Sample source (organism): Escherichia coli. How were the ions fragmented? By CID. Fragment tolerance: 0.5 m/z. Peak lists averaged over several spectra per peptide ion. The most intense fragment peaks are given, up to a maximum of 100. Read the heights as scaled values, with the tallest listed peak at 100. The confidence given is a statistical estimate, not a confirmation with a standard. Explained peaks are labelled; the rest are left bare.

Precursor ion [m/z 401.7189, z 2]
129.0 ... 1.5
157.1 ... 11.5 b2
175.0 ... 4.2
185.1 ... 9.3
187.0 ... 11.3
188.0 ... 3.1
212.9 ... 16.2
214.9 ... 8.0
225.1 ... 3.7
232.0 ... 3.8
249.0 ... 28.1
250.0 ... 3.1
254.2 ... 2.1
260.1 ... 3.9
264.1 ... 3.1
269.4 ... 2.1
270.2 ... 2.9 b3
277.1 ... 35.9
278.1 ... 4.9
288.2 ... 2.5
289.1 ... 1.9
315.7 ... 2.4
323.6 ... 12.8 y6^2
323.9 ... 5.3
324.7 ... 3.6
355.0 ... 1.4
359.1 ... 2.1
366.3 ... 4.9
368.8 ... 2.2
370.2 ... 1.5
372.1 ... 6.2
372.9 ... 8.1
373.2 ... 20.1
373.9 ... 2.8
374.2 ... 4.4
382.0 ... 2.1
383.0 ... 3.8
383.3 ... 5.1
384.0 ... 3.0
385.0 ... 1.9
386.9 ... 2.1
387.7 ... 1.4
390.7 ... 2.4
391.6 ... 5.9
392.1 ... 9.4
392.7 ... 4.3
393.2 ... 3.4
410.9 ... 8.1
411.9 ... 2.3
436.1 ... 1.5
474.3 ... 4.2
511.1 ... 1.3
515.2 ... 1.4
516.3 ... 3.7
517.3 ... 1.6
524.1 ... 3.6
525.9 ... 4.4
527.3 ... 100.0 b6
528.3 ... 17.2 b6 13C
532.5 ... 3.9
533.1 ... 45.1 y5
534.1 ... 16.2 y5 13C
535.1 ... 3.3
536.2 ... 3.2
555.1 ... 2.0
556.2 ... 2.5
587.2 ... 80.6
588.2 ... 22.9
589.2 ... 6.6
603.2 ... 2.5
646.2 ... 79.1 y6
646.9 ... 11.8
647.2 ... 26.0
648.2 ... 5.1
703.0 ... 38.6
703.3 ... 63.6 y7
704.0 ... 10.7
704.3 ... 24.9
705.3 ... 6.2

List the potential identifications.
VGLEGAEK
Conf.: 85%
Competing matches: another sequence or form 15%

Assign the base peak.
m/z: 527.3 | Ion: b6 | Description: the first 6 residues (VGLEGA), charge 1+

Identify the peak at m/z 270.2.
The peak at m/z 270.2 comes from b3, that is, the first 3 residues (VGL), charge 1+.

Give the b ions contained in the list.
b2, b3 and b6.